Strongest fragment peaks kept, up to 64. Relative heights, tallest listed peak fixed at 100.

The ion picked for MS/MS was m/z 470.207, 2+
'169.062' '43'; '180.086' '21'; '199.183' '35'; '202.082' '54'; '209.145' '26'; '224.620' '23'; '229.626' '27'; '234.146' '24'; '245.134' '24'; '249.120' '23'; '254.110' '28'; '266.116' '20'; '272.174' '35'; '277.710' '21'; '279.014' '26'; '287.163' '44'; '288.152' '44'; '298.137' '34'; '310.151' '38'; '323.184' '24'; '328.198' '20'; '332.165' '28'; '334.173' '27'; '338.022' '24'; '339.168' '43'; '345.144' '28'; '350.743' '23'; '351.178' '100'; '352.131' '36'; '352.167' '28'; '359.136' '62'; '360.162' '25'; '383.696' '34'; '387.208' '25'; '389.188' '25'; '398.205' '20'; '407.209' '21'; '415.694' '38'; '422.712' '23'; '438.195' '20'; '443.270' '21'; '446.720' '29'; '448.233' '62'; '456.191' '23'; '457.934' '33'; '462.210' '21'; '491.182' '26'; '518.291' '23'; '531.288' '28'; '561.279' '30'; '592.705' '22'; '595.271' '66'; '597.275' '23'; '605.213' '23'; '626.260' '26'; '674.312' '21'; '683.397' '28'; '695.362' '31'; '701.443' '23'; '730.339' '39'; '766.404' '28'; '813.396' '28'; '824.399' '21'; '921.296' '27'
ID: no peptide assigned

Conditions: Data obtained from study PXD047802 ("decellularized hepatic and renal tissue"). Species of origin: Mus musculus. Digestion: trypsin. The mass spectrometer was impact II.